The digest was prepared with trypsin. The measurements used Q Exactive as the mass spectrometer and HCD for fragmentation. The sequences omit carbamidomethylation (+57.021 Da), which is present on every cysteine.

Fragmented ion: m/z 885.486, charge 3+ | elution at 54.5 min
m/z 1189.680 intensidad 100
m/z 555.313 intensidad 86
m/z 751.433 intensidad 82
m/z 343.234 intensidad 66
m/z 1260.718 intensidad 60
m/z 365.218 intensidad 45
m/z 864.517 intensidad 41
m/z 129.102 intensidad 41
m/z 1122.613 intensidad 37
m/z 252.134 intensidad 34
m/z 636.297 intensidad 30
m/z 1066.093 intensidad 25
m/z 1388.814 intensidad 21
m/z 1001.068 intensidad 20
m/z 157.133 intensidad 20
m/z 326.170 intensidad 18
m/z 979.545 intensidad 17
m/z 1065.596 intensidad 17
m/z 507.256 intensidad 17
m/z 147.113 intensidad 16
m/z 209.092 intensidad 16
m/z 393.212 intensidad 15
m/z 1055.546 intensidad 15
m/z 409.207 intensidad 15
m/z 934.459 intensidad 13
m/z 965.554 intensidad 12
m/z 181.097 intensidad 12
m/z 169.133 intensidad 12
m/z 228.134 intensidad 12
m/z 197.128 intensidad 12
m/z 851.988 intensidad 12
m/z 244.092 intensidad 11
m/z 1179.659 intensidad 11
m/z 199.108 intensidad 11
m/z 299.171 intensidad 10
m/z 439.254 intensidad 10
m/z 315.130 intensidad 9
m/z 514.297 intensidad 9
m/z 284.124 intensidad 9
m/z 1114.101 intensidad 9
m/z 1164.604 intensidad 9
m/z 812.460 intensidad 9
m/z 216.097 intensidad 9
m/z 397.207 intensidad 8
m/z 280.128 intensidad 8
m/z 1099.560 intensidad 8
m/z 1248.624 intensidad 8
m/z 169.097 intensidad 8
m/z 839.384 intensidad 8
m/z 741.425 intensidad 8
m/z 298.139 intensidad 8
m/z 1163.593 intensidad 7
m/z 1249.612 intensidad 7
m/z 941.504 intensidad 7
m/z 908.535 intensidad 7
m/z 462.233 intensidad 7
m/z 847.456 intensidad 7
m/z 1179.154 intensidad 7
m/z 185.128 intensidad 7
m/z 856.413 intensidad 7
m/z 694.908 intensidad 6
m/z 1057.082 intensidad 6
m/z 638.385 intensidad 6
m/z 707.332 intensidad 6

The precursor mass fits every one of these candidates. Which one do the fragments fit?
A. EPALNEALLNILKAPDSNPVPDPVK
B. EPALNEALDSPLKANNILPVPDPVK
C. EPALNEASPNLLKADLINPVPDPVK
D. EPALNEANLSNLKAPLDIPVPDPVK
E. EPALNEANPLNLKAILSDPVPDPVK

Answer: D

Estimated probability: 99%
Fragment matches: y1 (147.113) | y3 (343.234) | y5 (555.313) | y7 (751.433) | y8 (864.517) | y9 (979.545) | y11 (1189.680) | y12 (1260.718) | y13 (1388.814) | y13++ (694.908) | y16++ (851.988) | y17++ (908.535) | y18++ (965.554) | y19++ (1001.068) | y20++ (1065.596) | y21++ (1122.613) | y22++ (1179.154) | b3 (298.139) | b8 (839.384) | y1-H2O (129.102) | y20-NH3++ (1057.082) | y21-NH3++ (1114.101) | b2-H2O (209.092) | b3-H2O (280.128) | b4-H2O (393.212) | b5-H2O (507.256) | b6-H2O (636.297) | b7-H2O (707.332) | b9-H2O (934.459) | b12-H2O (1248.624) | b12-NH3 (1249.612) | a2 (199.108) | int(AL-CO) (157.133) | int(PA) (169.097) | int(PV-CO) (169.133) | int(AL) (185.128) | int(PV) (197.128) | int(NE-CO) (216.097) | int(LN) (228.134) | int(NE) (244.092) | int(ALN) (299.171) | int(NEA) (315.130) | int(PLD) (326.170) | int(APLD) (397.207) | int(PVPD) (409.207) | int(PLDI) (439.254) | y20++ isotope (1066.093) | y22++ isotope (1179.659)